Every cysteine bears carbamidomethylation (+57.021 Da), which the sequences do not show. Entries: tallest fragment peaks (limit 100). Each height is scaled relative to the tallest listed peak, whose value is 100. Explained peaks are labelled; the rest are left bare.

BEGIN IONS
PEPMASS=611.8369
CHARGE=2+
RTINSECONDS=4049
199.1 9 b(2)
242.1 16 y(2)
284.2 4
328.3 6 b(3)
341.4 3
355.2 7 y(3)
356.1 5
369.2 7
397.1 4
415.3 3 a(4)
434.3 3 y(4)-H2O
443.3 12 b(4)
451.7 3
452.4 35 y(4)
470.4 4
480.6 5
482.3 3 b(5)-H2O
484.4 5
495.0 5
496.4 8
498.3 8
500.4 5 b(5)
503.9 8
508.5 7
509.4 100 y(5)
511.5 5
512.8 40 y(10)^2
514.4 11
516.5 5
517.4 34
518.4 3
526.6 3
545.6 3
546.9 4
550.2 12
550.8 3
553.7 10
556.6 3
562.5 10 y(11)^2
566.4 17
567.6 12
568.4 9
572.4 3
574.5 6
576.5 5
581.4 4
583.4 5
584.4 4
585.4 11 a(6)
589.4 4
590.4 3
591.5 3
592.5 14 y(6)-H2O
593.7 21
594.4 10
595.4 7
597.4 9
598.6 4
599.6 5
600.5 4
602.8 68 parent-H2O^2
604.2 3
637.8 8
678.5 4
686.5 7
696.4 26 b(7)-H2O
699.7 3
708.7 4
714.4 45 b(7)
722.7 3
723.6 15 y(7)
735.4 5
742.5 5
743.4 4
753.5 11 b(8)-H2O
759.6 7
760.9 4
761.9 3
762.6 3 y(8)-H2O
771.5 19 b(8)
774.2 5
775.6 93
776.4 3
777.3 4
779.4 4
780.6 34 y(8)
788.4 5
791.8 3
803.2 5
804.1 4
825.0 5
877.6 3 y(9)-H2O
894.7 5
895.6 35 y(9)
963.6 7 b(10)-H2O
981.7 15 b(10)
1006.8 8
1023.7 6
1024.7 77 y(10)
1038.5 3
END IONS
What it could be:
#1 VVEDGLTGPIGR[+10.0083] 0.99
Monoisotopic mass: 1221.6593 Da
Share of listed intensity explained: 55%
Cleavages seen: 9 of 11
Protein: Aspartate--tRNA ligase (aspS, A6QHH2)
Protein positions: 361-372
Taxon: Staphylococcus aureus
Order taken from the database: L6-T7, G11-R12

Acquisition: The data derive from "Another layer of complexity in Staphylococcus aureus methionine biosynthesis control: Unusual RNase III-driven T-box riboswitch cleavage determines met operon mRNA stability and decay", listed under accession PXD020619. Sample from Staphylococcus aureus subsp. aureus str. Newman. Digestion enzyme: trypsin. Method used for fragmentation: CID. Expect fragment mass errors of up to 0.5 m/z.